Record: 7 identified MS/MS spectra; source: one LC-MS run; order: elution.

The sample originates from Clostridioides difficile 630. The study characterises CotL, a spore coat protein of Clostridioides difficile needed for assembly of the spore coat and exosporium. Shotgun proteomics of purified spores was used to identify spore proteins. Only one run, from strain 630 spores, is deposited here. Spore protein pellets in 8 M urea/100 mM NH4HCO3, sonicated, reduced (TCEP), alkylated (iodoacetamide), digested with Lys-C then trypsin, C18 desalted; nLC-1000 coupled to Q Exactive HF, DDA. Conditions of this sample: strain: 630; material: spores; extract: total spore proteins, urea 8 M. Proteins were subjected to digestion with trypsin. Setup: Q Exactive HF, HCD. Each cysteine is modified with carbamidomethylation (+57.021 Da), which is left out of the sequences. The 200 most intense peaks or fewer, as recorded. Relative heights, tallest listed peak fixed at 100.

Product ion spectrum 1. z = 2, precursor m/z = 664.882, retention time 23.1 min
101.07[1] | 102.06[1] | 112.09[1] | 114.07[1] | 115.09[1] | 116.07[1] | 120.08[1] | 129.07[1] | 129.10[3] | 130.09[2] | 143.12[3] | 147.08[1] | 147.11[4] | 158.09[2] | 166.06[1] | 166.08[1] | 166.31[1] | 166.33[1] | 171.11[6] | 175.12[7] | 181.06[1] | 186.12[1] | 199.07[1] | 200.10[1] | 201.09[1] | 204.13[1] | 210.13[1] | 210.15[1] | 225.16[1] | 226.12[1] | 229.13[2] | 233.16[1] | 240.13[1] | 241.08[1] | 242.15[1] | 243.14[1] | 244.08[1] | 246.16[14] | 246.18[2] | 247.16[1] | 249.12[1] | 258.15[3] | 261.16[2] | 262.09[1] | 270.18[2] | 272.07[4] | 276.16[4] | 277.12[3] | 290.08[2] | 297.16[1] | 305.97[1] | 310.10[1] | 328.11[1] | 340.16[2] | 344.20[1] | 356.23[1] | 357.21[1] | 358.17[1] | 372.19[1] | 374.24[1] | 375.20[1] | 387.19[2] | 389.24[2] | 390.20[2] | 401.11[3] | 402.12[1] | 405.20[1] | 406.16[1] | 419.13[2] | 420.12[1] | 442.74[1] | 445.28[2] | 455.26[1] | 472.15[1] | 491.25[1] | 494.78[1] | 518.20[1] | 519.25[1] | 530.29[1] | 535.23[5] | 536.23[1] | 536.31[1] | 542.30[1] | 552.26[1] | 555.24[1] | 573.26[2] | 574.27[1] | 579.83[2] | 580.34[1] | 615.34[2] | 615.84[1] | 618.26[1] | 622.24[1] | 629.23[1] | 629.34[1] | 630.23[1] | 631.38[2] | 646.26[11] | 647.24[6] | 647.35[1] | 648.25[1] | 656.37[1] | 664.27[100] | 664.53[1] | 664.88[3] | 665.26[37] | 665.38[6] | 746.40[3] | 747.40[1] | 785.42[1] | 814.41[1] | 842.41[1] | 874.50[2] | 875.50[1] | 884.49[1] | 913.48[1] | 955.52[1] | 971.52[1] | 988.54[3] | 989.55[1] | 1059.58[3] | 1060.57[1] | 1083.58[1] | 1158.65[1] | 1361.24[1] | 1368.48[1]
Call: VAVANKDSVAQVK, probability 99%
Peak identities:
| m/z | ion |
|---|---|
| 147.11 | y1 |
| 246.18 | y2 |
| 374.24 | y3 |
| 445.28 | y4 |
| 631.38 | y6 |
| 746.40 | y7 |
| 874.50 | y8 |
| 988.54 | y9 |
| 494.78 | y9^2 |
| 1059.58 | y10 |
| 530.29 | y10^2 |
| 1158.65 | y11 |
| 579.83 | y11^2 |
| 171.11 | b2 |
| 270.18 | b3 |
| 455.26 | b5 |
| 785.42 | b8 |
| 884.49 | b9 |
| 442.74 | b9^2 |
| 955.52 | b10 |
| 1083.58 | b11 |
| 129.10 | y1-H2O |
| 130.09 | y1-NH3 |
| 356.23 | y3-H2O |
| 357.21 | y3-NH3 |
| 971.52 | y9-NH3 |
| 143.12 | a2 |
| 656.37 | parent-NH3^2 |
| 664.88 | parent^2 |
| 240.13 | int SVA-H2O |
| 242.15 | int AVA |
| 258.15 | int SVA |
| 358.17 | int NKD |
| 101.07 | imm Q |
| 747.40 | y7 iso1 |
| 875.50 | y8 iso1 |
| 989.55 | y9 iso1 |

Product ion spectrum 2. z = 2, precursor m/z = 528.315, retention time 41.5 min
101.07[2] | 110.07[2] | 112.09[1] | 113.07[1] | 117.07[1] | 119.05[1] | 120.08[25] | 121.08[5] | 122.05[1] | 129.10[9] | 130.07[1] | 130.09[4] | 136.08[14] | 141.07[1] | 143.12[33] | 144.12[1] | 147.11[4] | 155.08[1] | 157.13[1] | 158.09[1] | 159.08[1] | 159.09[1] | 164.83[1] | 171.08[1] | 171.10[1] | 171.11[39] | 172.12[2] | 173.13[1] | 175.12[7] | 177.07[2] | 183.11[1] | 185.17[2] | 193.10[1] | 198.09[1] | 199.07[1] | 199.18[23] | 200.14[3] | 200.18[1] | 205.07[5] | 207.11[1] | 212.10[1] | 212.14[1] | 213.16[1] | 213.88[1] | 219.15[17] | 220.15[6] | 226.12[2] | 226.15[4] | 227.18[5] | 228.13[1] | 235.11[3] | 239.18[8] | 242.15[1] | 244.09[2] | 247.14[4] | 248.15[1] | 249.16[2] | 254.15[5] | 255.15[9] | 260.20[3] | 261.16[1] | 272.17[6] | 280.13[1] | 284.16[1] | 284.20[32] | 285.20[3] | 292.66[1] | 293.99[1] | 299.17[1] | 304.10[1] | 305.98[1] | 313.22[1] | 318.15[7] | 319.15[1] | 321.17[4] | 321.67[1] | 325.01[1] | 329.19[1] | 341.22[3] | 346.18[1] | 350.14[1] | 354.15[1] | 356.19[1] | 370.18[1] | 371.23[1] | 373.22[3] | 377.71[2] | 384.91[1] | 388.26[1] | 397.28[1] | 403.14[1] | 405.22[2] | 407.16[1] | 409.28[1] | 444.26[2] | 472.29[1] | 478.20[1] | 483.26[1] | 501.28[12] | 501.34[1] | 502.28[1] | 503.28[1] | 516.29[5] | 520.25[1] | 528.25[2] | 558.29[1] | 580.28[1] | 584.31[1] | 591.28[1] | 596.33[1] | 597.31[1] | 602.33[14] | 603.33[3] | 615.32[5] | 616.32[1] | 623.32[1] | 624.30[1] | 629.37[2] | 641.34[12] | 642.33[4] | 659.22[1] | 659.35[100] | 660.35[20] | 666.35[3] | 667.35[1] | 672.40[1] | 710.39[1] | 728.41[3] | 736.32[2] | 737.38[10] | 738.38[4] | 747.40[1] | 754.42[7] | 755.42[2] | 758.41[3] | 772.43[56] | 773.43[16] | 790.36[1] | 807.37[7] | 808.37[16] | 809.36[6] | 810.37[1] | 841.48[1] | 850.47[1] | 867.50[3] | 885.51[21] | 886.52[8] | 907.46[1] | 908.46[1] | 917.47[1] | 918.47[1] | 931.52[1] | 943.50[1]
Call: AVIIGTGATPR, probability 99%
Peak identities:
| m/z | ion |
|---|---|
| 175.12 | y1 |
| 272.17 | y2 |
| 373.22 | y3 |
| 444.26 | y4 |
| 501.28 | y5 |
| 602.33 | y6 |
| 659.35 | y7 |
| 772.43 | y8 |
| 885.51 | y9 |
| 171.11 | b2 |
| 284.20 | b3 |
| 397.28 | b4 |
| 158.09 | y1-NH3 |
| 255.15 | y2-NH3 |
| 356.19 | y3-NH3 |
| 584.31 | y6-H2O |
| 292.66 | y6-H2O^2 |
| 641.34 | y7-H2O |
| 321.17 | y7-H2O^2 |
| 754.42 | y8-H2O |
| 377.71 | y8-H2O^2 |
| 867.50 | y9-H2O |
| 143.12 | a2 |
| 141.07 | int GT-H2O |
| 159.08 | int GT |
| 185.17 | int VI-CO |
| 199.18 | int II-CO |
| 213.16 | int VI |
| 227.18 | int II |
| 112.09 | imm R-NH3 |
| 144.12 | a2 iso1 |
| 172.12 | b2 iso1 |
| 200.18 | int II-CO iso1 |
| 285.20 | b3 iso1 |
| 321.67 | y7-H2O^2 iso1 |
| 502.28 | y5 iso1 |
| 603.33 | y6 iso1 |
| 660.35 | y7 iso1 |
| 773.43 | y8 iso1 |
| 886.52 | y9 iso1 |

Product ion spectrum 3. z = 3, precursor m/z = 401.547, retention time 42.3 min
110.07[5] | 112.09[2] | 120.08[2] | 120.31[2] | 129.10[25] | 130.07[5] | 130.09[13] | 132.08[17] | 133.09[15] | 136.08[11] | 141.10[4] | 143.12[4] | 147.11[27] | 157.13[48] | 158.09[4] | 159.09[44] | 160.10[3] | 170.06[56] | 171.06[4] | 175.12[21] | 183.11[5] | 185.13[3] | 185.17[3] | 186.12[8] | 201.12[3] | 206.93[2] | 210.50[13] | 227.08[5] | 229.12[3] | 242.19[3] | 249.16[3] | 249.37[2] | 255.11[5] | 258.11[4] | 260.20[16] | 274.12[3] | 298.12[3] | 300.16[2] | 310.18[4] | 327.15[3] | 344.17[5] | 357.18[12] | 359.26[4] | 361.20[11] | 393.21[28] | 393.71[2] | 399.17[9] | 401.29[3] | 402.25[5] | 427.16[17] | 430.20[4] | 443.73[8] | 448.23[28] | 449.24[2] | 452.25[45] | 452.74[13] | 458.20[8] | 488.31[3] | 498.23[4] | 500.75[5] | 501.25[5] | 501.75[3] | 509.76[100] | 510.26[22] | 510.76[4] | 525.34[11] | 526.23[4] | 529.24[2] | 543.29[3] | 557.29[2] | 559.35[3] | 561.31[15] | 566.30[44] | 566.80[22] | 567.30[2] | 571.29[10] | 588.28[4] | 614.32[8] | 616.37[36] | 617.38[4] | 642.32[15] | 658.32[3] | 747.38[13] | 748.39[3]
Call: ALDRGELSWR, probability 99%
Peak identities:
| m/z | ion |
|---|---|
| 175.12 | y1 |
| 361.20 | y2 |
| 448.23 | y3 |
| 561.31 | y4 |
| 747.38 | y6 |
| 452.25 | y7^2 |
| 509.76 | y8^2 |
| 566.30 | y9^2 |
| 185.13 | b2 |
| 300.16 | b3 |
| 642.32 | b6 |
| 158.09 | y1-NH3 |
| 344.17 | y2-NH3 |
| 443.73 | y7-NH3^2 |
| 500.75 | y8-H2O^2 |
| 501.25 | y8-NH3^2 |
| 557.29 | y9-H2O^2 |
| 157.13 | a2 |
| 614.32 | a6 |
| 183.11 | int LS-H2O |
| 201.12 | int LS |
| 229.12 | int LD |
| 274.12 | int SW |
| 458.20 | int DRGE |
| 112.09 | imm R-NH3 |
| 159.09 | imm W |
| 160.10 | imm W iso1 |
| 449.24 | y3 iso1 |
| 452.74 | y7^2 iso1 |
| 501.75 | y8-NH3^2 iso1 |
| 510.26 | y8^2 iso1 |
| 510.76 | y8^2 iso2 |
| 566.80 | y9^2 iso1 |
| 567.30 | y9^2 iso2 |
| 748.39 | y6 iso1 |

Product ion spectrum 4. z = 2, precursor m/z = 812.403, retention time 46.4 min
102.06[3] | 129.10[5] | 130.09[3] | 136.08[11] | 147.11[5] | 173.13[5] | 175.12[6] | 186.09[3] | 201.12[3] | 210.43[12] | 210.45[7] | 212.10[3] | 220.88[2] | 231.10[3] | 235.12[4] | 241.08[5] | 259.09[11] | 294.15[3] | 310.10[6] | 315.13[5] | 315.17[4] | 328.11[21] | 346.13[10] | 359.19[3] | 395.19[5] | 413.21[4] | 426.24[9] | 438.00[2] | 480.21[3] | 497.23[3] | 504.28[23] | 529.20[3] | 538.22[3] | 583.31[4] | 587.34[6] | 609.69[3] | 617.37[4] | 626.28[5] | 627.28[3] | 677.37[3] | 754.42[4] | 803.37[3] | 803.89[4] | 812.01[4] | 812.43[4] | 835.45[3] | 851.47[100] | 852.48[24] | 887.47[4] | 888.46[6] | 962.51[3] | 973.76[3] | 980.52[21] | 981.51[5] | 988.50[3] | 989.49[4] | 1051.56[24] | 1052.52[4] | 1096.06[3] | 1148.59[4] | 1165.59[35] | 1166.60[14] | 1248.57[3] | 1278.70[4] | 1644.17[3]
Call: EESINAEPHISIER, probability 99%
Peak identities:
| m/z | ion |
|---|---|
| 175.12 | y1 |
| 504.28 | y4 |
| 617.37 | y5 |
| 754.42 | y6 |
| 851.47 | y7 |
| 426.24 | y7^2 |
| 980.52 | y8 |
| 1051.56 | y9 |
| 1165.59 | y10 |
| 583.31 | y10^2 |
| 1278.70 | y11 |
| 259.09 | b2 |
| 346.13 | b3 |
| 962.51 | y8-H2O |
| 1148.59 | y10-NH3 |
| 241.08 | b2-H2O |
| 328.11 | b3-H2O |
| 626.28 | b6-H2O |
| 102.06 | a1 |
| 231.10 | a2 |
| 803.89 | parent-NH3^2 |
| 173.13 | int SI-CO |
| 186.09 | int NA |
| 201.12 | int SI |
| 235.12 | int PH |
| 315.13 | int NAE |
| 315.17 | int SIN |
| 852.48 | y7 iso1 |
| 1166.60 | y10 iso1 |

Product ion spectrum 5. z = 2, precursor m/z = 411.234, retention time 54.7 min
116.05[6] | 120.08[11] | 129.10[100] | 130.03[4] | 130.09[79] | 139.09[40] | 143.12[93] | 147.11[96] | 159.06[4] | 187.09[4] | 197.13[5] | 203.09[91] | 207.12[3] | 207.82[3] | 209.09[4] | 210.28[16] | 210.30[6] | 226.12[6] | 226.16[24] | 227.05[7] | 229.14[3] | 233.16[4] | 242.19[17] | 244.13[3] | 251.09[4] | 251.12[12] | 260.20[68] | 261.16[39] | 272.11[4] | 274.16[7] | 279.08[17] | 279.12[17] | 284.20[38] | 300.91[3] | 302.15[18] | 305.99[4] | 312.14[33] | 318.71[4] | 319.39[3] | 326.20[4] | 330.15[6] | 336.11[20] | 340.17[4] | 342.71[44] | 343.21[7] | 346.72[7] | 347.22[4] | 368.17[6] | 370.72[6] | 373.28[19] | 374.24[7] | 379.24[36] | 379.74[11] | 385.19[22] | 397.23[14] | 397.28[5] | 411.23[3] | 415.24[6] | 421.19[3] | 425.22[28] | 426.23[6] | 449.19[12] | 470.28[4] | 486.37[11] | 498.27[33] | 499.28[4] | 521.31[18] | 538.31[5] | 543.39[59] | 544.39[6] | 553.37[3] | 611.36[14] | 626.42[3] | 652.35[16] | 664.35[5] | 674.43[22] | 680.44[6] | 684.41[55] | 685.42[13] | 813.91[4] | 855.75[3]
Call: M(ox)MGLILK, probability 99%
Peak identities:
| m/z | ion |
|---|---|
| 147.11 | y1 |
| 260.20 | y2 |
| 373.28 | y3 |
| 486.37 | y4 |
| 543.39 | y5 |
| 674.43 | y6 |
| 279.08 | b2 |
| 336.11 | b3 |
| 449.19 | b4 |
| 129.10 | y1-H2O |
| 130.09 | y1-NH3 |
| 242.19 | y2-H2O |
| 272.11 | b3-CH4SO |
| 385.19 | b4-CH4SO |
| 498.27 | b5-CH4SO |
| 611.36 | b6-CH4SO |
| 251.09 | a2 |
| 421.19 | a4 |
| 379.24 | parent-CH4SO^2 |
| 411.23 | parent^2 |
| 284.20 | int GLI |
| 302.15 | int MGL |
| 397.28 | int GLIL |
| 415.24 | int MGLI |
| 379.74 | parent-CH4SO^2 iso1 |
| 499.28 | b5-CH4SO iso1 |
| 544.39 | y5 iso1 |

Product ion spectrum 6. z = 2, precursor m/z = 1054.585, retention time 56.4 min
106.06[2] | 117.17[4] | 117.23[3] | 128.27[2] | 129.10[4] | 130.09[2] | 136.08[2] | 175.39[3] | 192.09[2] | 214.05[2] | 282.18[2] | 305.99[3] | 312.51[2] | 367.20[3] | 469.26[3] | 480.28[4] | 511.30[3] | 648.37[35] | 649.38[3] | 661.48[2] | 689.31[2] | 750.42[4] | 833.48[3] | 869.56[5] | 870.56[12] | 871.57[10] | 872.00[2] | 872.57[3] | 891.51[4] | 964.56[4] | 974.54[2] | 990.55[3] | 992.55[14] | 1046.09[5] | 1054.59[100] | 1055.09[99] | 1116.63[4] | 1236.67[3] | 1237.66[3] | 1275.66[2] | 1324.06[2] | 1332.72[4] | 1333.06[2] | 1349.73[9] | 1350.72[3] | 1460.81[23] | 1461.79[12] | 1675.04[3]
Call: SPIGRPSPVTPWGKPALGYK, probability 90%
Peak identities:
| m/z | ion |
|---|---|
| 367.20 | y3 |
| 480.28 | y4 |
| 648.37 | y6 |
| 833.48 | y8 |
| 1116.63 | y10 |
| 511.30 | b5 |
| 891.51 | b9 |
| 992.55 | b10 |
| 1275.66 | b12 |
| 1332.72 | b13 |
| 1460.81 | b14 |
| 129.10 | y1-H2O |
| 130.09 | y1-NH3 |
| 974.54 | b10-H2O |
| 964.56 | a10 |
| 1046.09 | parent-NH3^2 |
| 1054.59 | parent^2 |
| 282.18 | int PAL |
| 469.26 | int PWGK |
| 136.08 | imm Y |
| 649.38 | y6 iso1 |
| 1055.09 | parent^2 iso1 |

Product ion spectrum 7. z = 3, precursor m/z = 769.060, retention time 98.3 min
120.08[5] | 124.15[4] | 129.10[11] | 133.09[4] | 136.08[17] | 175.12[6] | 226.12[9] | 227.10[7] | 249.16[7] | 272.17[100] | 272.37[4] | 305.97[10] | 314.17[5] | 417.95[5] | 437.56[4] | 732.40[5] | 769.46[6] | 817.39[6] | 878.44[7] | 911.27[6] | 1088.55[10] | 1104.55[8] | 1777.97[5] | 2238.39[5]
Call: YLGGIKDMPELPGAMFVVDPR, probability 90%
Peak identities:
| m/z | ion |
|---|---|
| 175.12 | y1 |
| 272.17 | y2 |
| 732.40 | y6 |
| 1088.55 | y10 |
| 878.44 | b8 |
| 1104.55 | b10 |
| 249.16 | a2 |
| 226.12 | int PGA |
| 227.10 | int PE |
| 120.08 | imm F |
| 136.08 | imm Y |